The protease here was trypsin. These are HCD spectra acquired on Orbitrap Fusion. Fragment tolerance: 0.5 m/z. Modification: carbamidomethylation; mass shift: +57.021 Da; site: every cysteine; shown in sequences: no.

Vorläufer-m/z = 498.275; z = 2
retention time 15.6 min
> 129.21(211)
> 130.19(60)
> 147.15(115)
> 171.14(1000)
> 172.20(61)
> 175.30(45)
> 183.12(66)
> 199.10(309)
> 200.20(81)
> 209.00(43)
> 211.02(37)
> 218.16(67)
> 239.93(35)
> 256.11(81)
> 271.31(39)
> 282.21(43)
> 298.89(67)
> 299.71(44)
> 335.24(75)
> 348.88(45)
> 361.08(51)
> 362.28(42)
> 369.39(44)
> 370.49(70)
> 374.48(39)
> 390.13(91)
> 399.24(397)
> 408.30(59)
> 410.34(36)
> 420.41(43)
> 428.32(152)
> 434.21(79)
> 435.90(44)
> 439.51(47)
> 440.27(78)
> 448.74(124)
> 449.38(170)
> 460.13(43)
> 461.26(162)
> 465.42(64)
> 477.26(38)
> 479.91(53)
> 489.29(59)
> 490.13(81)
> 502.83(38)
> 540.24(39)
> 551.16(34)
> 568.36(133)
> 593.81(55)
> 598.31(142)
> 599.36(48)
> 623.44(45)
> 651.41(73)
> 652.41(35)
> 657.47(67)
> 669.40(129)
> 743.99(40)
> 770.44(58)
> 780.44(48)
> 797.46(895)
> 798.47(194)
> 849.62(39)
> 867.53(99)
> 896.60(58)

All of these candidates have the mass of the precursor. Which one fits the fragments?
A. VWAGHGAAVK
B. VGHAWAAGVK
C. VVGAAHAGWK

Select C (VVGAAHAGWK). Per candidate, the matched b and y ions number 5 for A, 7 for B and 15 for C.

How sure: 99%
Peak labels: 129.21 [y1-18], 147.15 [y1], 171.14 [a2], 199.10 [b2], 256.11 [b3], 390.13 [y3], 399.24 [y8(2+)], 448.74 [y9(2+)], 461.26 [y4], 490.13 [precursor-17(2+)], 598.31 [y5], 599.36 [y5+i], 669.40 [y6], 780.44 [y8-17], 797.46 [y8], 798.47 [y8+i], 849.62 [b9], 896.60 [y9]